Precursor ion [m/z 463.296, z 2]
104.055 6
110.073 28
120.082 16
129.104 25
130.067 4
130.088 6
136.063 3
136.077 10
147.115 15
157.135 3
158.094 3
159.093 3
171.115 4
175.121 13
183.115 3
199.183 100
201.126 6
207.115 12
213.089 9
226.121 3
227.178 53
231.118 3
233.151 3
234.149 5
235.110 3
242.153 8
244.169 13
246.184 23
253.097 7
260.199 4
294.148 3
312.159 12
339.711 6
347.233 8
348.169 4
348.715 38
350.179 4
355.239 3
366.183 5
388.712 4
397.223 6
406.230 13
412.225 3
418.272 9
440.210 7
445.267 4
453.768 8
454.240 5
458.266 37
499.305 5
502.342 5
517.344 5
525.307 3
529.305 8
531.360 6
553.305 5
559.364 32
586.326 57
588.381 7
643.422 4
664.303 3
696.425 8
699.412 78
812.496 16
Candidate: ILIGAPDVK
Probability correct: 99%
Bond coverage: 7 of 8; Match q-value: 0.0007
Fragment annotation: 129.104 (y1-H2O), 130.088 (y1-NH3), 147.115 (y1), 171.115 (IG internal), 199.183 (a2), 213.089 (PD internal), 226.121 (GAP internal), 227.178 (b2), 242.153 (IGA internal), 246.184 (y2), 312.159 (PDV internal), 355.239 (LIGA internal), 458.266 (y4), 529.305 (y5), 586.326 (y6), 699.412 (y7), 812.496 (y8)

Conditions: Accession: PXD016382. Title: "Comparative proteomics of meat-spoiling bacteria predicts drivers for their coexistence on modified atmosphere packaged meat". Five meat-spoiling bacteria (Brochothrix thermosphacta and four lactic acid bacteria of the genera Carnobacterium and Leuconostoc) were grown in a meat simulation medium under constant aeration with air, 100% N2, 30% CO2/70% O2 or 30% CO2/70% N2. The study asks how oxygen and carbon dioxide reshape each species' proteome, using label-free quantitative proteomics of exponential-phase cells from triplicate cultures. Sample conditions: material: bacterial cells; medium: meat simulation medium; time: exponential growth phase. Protein cleavage by trypsin. Mass spectrometer: Q Exactive HF-X. Fragmentation method: HCD.